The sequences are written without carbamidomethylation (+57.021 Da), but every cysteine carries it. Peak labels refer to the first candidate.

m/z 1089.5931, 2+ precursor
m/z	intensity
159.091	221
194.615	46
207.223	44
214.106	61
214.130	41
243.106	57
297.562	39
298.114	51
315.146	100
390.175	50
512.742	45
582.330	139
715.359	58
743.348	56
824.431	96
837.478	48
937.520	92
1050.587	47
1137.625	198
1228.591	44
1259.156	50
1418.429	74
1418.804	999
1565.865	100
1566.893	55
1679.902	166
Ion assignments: y5 582.330; y7 +NQ 824.431; y8 +L 937.520; y9 +I 1050.587; y10 +S 1137.625; y13 +PAL 1418.804; y14 +F 1565.865; y15 +N 1679.902; b6-NH3 743.348; internal QN 243.106; internal QNF 390.175; immonium W 159.091
Best match: LAWQNFPALSILNQPNPVR [probable, 90%]
PTMs: none
Elemental formula: C101H156N28O26
Share of listed intensity explained: 75%
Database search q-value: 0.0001
Protein match: Stress response protein Rds1 (ASPBRDRAFT_237071, A0A1L9V084)
Protein positions: 321-339
Protein's organism: Aspergillus brasiliensis
Observed mass: 2177.172 Da
Residues the ladder does not order: L1-Q4, P7-L9, N13-Q14, P15-R19

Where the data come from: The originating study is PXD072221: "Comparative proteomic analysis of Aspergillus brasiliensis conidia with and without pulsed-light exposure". The sample is from Aspergillus brasiliensis CBS 101740. Sample details: strain: CBS 101740; material: conidia; treatment: pulsed light; dose: 1.24 J/cm2. Digestion protease: trypsin. Acquired on Q Exactive HF.